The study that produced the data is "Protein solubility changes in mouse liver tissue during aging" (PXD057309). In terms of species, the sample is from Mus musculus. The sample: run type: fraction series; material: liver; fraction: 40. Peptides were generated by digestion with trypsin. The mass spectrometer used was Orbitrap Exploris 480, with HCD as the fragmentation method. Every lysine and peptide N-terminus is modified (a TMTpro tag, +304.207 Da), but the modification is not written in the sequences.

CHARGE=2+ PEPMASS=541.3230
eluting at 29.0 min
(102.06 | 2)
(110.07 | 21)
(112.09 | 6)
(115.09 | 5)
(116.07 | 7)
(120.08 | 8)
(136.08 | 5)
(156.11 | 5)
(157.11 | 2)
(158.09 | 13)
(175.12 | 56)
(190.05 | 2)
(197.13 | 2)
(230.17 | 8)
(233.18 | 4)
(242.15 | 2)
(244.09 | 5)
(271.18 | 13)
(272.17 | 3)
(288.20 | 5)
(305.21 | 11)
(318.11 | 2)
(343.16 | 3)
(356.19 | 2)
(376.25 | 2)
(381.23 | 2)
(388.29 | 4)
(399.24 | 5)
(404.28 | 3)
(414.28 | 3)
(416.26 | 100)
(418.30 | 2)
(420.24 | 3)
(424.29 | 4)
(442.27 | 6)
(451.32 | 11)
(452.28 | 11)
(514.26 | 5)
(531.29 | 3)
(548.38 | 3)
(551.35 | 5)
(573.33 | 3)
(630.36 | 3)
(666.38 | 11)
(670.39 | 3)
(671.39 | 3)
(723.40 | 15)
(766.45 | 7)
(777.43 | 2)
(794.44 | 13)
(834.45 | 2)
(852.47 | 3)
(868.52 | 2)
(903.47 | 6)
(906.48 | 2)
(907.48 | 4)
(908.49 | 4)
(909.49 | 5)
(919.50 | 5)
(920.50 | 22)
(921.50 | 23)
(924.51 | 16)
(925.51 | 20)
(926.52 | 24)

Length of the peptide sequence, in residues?
7 amino acid residues.

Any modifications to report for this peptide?
No.

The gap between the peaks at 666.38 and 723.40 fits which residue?
The interval measures 57.02 and matches glycine (G), residue mass 57.02.

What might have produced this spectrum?
FVDGALR
ID confidence: near certain, 99%
Could also be: none found

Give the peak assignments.
- immonium R-NH3, 112.09
- immonium F, 120.08
- y1-H2O, 157.11
- y1-NH3, 158.09
- y1, 175.12
- int GAL, 242.15
- int DGA, 244.09
- y2-NH3, 271.18
- y2, 288.20
- cleaved tag, 305.21
- int VDGA, 343.16
- y4-NH3, 399.24
- y4, 416.26
- a1, 424.29
- b1, 452.28
- y5-NH3, 514.26
- y5, 531.29
- b2, 551.35
- y6, 630.36
- b3, 666.38
- b4, 723.40
- a5, 766.45
- b5, 794.44

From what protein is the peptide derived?
DIS3-like exonuclease 2 (Dis3l2, Q8CI75), residues 542 to 548.